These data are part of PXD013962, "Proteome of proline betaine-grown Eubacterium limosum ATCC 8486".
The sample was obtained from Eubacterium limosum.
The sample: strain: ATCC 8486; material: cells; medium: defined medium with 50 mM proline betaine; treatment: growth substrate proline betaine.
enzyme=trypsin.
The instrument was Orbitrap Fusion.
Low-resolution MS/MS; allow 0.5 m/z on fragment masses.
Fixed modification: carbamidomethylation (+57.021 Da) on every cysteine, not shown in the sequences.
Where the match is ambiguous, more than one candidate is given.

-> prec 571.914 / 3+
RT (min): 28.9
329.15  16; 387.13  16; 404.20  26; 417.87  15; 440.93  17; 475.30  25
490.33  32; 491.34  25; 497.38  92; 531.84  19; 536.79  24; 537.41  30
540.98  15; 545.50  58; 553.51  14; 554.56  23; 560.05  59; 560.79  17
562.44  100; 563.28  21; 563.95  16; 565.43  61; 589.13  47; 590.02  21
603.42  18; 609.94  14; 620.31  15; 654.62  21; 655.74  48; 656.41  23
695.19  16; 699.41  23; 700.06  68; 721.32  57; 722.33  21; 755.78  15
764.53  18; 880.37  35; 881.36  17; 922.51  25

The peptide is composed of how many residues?
15 amino acid residues.

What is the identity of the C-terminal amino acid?
K, lysine.

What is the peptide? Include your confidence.
DAENSSEFIDMAEQK 99%

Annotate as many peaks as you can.
404.20 → y3
475.30 → y4
721.32 → y6
417.87 → y7(2+)
700.06 → y12(2+)
764.53 → y13(2+)
880.37 → b8
440.93 → b8(2+)
497.38 → b9(2+)
620.31 → b11(2+)
655.74 → b12(2+)
387.13 → y3-17
722.33 → y6+i
881.36 → b8+i

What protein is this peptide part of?
Ppx/GppA phosphatase family protein (PTZ04_21125, A0ABT5UUX9), residues 96 to 110 (shared; other genes: 1).

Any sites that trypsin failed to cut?
It has none.